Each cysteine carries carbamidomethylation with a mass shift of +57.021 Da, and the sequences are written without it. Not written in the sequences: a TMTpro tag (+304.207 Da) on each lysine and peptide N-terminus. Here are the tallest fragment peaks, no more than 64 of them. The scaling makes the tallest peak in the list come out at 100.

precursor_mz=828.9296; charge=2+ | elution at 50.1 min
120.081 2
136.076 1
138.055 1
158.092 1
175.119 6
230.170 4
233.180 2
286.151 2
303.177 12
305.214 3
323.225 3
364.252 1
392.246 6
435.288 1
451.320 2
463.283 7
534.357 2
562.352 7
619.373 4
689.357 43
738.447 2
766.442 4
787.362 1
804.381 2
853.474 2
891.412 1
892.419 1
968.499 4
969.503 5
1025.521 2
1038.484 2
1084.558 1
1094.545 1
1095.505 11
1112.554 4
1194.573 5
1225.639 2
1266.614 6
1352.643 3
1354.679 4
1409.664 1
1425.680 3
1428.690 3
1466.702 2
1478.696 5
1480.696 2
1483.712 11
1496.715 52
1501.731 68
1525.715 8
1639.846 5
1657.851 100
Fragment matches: [(120.081, "immonium F"), (158.092, "y1-NH3"), (175.119, "y1"), (286.151, "y2-NH3"), (303.177, "y2"), (305.214, "tag ion"), (364.252, "a1"), (392.246, "b1"), (435.288, "a2"), (463.283, "b2"), (534.357, "a3"), (562.352, "b3"), (619.373, "b4"), (689.357, "y6"), (738.447, "a5"), (766.442, "b5"), (787.362, "y7-NH3"), (804.381, "y7"), (853.474, "b6"), (891.412, "y8"), (892.419, "y8 M+1"), (968.499, "b7"), (969.503, "b7 M+1"), (1025.521, "b8"), (1038.484, "y9"), (1084.558, "a9"), (1094.545, "b9-H2O"), (1095.505, "y10"), (1112.554, "b9"), (1194.573, "y11"), (1225.639, "b10"), (1354.679, "b11")]
ID: SAVGFSN(+0.98)GSLEQR
Estimated confidence: 99%
Chemical formula: C64[13C]7H114N18[15N]2O25
Precursor error: +0.4 ppm
Bonds covered: 12 of 12
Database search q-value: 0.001
Neutral mass: 1655.845 Da
Order not fixed by the main ion series: none

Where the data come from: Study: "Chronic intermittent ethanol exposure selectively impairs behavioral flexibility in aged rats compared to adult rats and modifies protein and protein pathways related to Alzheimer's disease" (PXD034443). The sample material stems from Rattus norvegicus. Sample conditions: material: hippocampus; time: young adult (8 weeks old at start); tmt mix: ethanol gavage and water gavage rats; fraction: 19. The sample was digested using trypsin. Data were collected on Q Exactive HF.